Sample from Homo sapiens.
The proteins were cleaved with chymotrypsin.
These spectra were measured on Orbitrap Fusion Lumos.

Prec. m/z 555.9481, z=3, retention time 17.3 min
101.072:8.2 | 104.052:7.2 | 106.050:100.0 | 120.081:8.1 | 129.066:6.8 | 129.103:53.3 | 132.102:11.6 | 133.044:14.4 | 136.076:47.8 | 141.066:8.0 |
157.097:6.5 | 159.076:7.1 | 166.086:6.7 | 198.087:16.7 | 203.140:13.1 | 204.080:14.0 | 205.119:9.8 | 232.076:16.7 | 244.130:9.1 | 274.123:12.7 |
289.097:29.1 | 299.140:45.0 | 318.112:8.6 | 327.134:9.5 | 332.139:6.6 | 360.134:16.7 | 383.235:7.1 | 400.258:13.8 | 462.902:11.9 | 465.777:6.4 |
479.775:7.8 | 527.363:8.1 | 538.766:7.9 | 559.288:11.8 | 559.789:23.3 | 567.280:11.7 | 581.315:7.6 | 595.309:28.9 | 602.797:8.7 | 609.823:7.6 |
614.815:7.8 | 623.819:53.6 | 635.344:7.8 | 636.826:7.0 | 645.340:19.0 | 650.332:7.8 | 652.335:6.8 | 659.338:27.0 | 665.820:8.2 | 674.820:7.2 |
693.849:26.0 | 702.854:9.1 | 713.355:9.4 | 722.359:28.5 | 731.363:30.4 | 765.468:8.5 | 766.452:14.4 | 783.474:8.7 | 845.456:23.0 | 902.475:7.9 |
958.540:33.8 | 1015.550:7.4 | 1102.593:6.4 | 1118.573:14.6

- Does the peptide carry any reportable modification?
  Yes, it bears carbamidomethylation on C10.

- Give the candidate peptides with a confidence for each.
  GTKIKDAMIC[Carbamidomethyl]AGASGVS (0.99)

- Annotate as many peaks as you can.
  101.072 is AG-CO internal, 104.052 is immonium M, 106.050 is y1, 129.066 is AG internal, 129.103 is GV-CO internal, 133.044 is immonium C(cam), 141.066 is b2-H2O, 157.097 is GV internal, 159.076 is b2, 204.080 is C[Carbamidomethyl]A-CO internal, 205.119 is y2, 232.076 is C[Carbamidomethyl]A internal, 244.130 is y3-H2O, 274.123 is IC[Carbamidomethyl] internal, 289.097 is C[Carbamidomethyl]AG internal, 318.112 is DAM internal, 360.134 is C[Carbamidomethyl]AGA internal, 383.235 is b4-NH3, 400.258 is b4, 479.775 is b9++, 559.789 is b10++, 595.309 is b11++, 614.815 is b12-H2O++, 623.819 is b12++, 650.332 is b13-H2O++, 659.338 is b13++, 693.849 is b14-H2O++, 702.854 is b14++, 722.359 is b15-H2O++, 731.363 is b15++, 845.456 is b8, 958.540 is b9, 1118.573 is b10

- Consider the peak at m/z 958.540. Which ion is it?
  The ion b9 gives the peak at m/z 958.540; it corresponds to the first 9 residues (GTKIKDAMI), charge 1+.

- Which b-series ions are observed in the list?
  b2, b4, b8, b9, b10, b11, b12, b13, b14 and b15.

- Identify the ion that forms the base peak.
  m/z 106.050, ion y1, the last residue (S), charge 1+.